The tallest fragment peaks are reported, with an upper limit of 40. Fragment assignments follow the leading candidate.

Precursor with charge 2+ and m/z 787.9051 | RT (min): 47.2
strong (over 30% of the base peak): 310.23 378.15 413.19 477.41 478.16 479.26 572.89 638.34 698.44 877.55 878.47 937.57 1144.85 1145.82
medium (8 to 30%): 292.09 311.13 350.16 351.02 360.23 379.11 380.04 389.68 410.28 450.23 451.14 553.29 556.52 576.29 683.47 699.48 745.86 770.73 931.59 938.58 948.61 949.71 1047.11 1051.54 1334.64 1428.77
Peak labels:
* 638.34 = y6
* 877.55 = y9
* 948.61 = y10
* 1144.85 = y12
* 572.89 = y12^2
* 360.23 = b3
* 698.44 = b7
* 937.57 = b10
* 1428.77 = b15
* 931.59 = y10-NH3
* 413.19 = b4-H2O
* 699.48 = b7 isotope
* 878.47 = y9 isotope
* 938.58 = b10 isotope
* 949.71 = y10 isotope
* 1145.82 = y12 isotope
Assignment: [Acetyl]-SETAPVAPAAPPPAEK (confidence 0.90)
Modifications: acetylation on the N-terminus
Calculated monoisotopic mass: 1573.7988 Da
Explained intensity: 53%
Cleavages seen: 6 of 15
Protein: Uncharacterized protein (JEQ12_010686, A0A6P3T3Z3)
Taxon: Ovis aries
Measured neutral mass: 1573.796 Da
Order not shown by the fragments: S1-T3, P5-V6, P8-A10, P11-E15

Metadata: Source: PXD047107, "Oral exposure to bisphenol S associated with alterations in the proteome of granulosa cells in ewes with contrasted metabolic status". The sample derives from Ovis aries. Experimental condition: strain: Ile-de-France; material: granulosa cells from preovulatory follicles; fraction: gel band 4. Protease: trypsin. Data acquired on LTQ Orbitrap Velos. Expect fragment mass errors of up to 0.5 m/z.